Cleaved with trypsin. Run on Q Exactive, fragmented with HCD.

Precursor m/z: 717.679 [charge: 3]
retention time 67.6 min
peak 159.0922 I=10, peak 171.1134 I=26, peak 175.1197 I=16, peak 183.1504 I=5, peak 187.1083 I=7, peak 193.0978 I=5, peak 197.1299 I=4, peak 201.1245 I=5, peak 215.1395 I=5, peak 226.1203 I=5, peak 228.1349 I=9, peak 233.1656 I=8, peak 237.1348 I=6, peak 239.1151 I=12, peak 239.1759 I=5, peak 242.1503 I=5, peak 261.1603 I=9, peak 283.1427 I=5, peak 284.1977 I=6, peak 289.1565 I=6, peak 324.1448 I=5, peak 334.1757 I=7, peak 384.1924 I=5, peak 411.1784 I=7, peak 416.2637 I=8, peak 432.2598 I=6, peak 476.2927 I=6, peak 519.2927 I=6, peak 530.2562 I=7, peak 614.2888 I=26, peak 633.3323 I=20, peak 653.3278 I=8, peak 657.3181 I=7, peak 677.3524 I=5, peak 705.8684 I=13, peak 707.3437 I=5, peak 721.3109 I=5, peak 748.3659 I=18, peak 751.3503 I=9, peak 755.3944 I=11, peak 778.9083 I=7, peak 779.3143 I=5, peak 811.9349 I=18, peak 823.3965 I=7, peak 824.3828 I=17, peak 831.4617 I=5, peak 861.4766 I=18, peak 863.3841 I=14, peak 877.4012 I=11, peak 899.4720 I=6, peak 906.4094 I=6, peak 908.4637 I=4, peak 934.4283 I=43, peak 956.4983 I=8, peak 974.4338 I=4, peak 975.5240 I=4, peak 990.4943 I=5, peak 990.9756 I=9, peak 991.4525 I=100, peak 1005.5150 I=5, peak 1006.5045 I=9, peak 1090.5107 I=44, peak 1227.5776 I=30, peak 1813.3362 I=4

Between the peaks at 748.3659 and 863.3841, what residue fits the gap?
Delta = 115.0182; match: aspartate (D) (residue mass 115.0269).

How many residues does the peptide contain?
Residues: 20.

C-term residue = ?
That is arginine (R).

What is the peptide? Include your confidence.
GLLGYFSWHVGADDNSGLSR
Probability: 99%
Not ruled out: none close

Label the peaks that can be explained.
{"imm(W)": 159.09, "b(2)": 171.11, "y(1)": 175.12, "int. LS": 201.12, "int. VGA": 228.13, "int. HV": 237.13, "b(3)": 284.20, "int. WH": 324.14, "int. LGY": 334.18, "int. SWH": 411.18, "y(4)": 432.26, "y(5)": 519.29, "y(12)²⁺": 614.29, "y(6)": 633.33, "y(7)": 748.37, "y(15)²⁺": 824.38, "y(8)": 863.38, "y(9)": 934.43, "y(10)-NH3": 974.43, "y(18)²⁺": 990.98, "y(10)": 991.45, "y(11)": 1090.51, "y(12)": 1227.58}

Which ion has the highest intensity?
m/z 991.4525: y(10), the last 10 residues (GADDNSGLSR), charge 1+.

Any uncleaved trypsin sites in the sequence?
None present.

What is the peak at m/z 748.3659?
m/z 748.3659 represents y(7), namely the last 7 residues (DNSGLSR), charge 1+.